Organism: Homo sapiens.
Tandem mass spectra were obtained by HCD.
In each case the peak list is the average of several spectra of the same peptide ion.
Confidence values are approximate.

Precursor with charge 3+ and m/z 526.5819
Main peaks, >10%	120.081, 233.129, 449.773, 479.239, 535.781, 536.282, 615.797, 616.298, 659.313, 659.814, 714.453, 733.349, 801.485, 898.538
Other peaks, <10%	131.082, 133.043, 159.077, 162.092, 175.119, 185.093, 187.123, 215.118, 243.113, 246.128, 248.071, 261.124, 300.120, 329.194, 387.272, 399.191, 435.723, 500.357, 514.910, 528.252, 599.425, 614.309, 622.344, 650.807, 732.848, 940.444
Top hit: (+42.01)-AFSC(+57.02)ISAC(+57.02)GPRPGR (very high)
Modified residues: acetylation on the N-terminus, carbamidomethylation on C4 and carbamidomethylation on C8
Formula: C65H104N22O20S2
Bond coverage: 8 of 13
Explained peaks: 659.814 -> y12^2+ iso1, 659.313 -> y12^2+, 233.129 -> a2, 479.239 -> y9^2+, 616.298 -> y11^2+ iso1, 536.282 -> y10^2+ iso1, 120.081 -> immonium F, 535.781 -> y10^2+, 615.797 -> y11^2+, 248.071 -> internal SC(+57.02), 261.124 -> b2, 131.082 -> internal SA-CO, 329.194 -> y3, 175.119 -> y1, 732.848 -> y13^2+, 940.444 -> y9-NH3, 435.723 -> y8^2+, 243.113 -> b2-H2O, 133.043 -> immonium C(cam), 159.077 -> internal SA, 622.344 -> y6-NH3